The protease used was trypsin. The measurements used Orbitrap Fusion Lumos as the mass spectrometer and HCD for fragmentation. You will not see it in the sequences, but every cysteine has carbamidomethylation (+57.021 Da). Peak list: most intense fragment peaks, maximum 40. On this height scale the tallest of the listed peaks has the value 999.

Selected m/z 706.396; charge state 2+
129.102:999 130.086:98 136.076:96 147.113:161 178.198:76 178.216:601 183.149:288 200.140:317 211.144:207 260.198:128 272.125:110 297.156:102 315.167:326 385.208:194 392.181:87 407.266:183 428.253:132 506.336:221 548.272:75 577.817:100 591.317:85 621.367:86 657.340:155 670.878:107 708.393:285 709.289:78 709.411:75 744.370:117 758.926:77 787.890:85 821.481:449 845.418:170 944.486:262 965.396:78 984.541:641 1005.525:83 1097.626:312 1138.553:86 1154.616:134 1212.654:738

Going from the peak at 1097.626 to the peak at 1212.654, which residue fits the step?
With a residue mass of 115.027, aspartate (D) matches the gap of 115.028.

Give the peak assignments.
147.113 y1, 260.198 y2, 407.266 y3, 506.336 y4, 621.367 y5, 708.393 y6, 821.481 y7, 984.541 y8, 1097.626 y9, 1212.654 y10, 670.878 y11++, 200.140 b2, 315.167 b3, 428.253 b4, 591.317 b5, 1005.525 b9, 129.102 y1-H2O, 130.086 y1-NH3, 297.156 b3-H2O, 392.181 int(DLY), 136.076 immonium Y

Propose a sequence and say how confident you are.
AKDLYLSDVFLK (99%)

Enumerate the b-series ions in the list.
b2, b3, b4, b5 and b9.

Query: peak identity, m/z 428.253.
Ion b4 is the peak at m/z 428.253: the first 4 residues (AKDL), charge 1+.